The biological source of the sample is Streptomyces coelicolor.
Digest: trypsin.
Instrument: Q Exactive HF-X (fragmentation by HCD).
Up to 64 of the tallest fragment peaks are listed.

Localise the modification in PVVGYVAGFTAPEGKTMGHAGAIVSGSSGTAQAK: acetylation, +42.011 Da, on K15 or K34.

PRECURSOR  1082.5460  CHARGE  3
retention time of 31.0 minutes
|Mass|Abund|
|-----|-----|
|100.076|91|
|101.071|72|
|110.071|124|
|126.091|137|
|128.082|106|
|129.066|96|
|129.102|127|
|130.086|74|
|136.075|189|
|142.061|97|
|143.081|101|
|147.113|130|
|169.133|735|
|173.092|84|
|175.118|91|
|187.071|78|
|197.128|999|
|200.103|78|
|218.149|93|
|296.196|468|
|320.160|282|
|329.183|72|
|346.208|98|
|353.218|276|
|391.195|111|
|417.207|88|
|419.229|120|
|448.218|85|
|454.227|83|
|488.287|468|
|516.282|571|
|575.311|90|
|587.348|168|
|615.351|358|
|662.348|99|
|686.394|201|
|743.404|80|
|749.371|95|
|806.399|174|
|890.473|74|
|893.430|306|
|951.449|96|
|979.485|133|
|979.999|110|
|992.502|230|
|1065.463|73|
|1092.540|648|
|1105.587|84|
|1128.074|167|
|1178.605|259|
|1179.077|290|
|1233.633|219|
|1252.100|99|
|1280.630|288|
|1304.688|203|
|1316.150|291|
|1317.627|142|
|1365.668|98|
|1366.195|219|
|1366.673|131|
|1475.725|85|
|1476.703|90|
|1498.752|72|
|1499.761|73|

The modification resides on K15; written in full, PVVGYVAGFTAPEGK(+42.01)TMGHAGAIVSGSSGTAQAK. On the basis of y10 at 893.430, y11 at 992.502 and y14 at 1233.633, the site that fits is K15, not K34.

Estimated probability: 0.99
Assignments: imm(Q) = 101.071 | imm(H) = 110.071 | imm(K(ac)-NH3) = 126.091 | int(AG) = 129.066 | y1-H2O = 129.102 | y1-NH3 = 130.086 | imm(Y) = 136.075 | y1 = 147.113 | a2 = 169.133 | int(TA) = 173.092 | int(EG) = 187.071 | b2 = 197.128 | int(AQ) = 200.103 | y2 = 218.149 | b3 = 296.196 | int(VGY) = 320.160 | y3-NH3 = 329.183 | y3 = 346.208 | b4 = 353.218 | int(GYVA) = 391.195 | int(VVGY) = 419.229 | int(PEGK(+42.01)) = 454.227 | a5 = 488.287 | b5 = 516.282 | y6 = 575.311 | b6 = 615.351 | y7 = 662.348 | b7 = 686.394 | b8 = 743.404 | y8 = 749.371 | y9 = 806.399 | b9 = 890.473 | y10 = 893.430 | y21 2+ = 979.485 | y11 = 992.502 | y23 2+ = 1092.540 | y12 = 1105.587 | y24 2+ = 1128.074 | y25 2+ = 1178.605 | y14 = 1233.633 | y26 2+ = 1252.100 | y27 2+ = 1280.630 | y15 = 1304.688 | y28 2+ = 1316.150 | y29 2+ = 1365.668 | y31 2+ = 1475.725 | y17 = 1498.752 | y17 M+1 = 1499.761